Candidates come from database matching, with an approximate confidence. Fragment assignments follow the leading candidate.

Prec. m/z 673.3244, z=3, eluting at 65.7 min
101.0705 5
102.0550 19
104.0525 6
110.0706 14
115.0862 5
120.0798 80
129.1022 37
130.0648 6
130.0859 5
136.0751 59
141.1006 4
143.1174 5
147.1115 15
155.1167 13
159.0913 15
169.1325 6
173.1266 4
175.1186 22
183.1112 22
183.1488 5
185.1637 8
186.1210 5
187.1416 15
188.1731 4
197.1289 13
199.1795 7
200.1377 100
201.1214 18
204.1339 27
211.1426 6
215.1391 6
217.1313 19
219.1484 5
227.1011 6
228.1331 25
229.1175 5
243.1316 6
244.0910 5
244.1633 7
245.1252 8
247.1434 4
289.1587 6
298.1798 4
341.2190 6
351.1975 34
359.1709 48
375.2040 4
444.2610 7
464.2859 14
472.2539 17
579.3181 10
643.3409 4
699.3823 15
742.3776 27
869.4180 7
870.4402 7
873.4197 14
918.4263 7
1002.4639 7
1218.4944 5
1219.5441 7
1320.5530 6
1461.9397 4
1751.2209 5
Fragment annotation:
147.1115 y1
204.1339 y2
351.1975 y3
464.2859 y4
579.3181 y5
742.3776 y6
873.4197 y7
1002.4639 y8
228.1331 b2
472.2539 b4
699.3823 b6
129.1022 y1-H2O
130.0859 y1-NH3
870.4402 b8-NH3
200.1377 a2
444.2610 a4
183.1488 LP-CO internal
197.1289 IT-H2O internal
201.1214 DI-CO internal
211.1426 LP internal
215.1391 IT internal
229.1175 DI internal
359.1709 PFN internal
375.2040 FNI internal
102.0550 E immonium
104.0525 M immonium
120.0798 F immonium
136.0751 Y immonium
Candidates:
1) NLPFNITSEEMYDIFGK (very high, 99%)
Error: +0.5 ppm
Matched intensity: 69%
Bonds covered: 11 of 16
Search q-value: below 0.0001
Source protein: Splicing factor 3B subunit 6-like protein (At5g12190, Q9FMP4)
Taxon: Arabidopsis thaliana
Neutral mass: 2016.951 Da
Order not fixed by the main ion series: N1-L2, P3-F4, N5-I6, T7-E9

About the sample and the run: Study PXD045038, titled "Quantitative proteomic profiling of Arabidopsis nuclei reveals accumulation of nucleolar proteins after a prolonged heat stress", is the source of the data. organism=Arabidopsis thaliana. Sample details: strain: Col-0; material: seedling nuclei; time: 15-day-old seedlings; medium: MS medium with 1% sucrose; extract: nuclear protein extract. Cleaved with trypsin. Tandem mass spectra were obtained on Q Exactive Plus.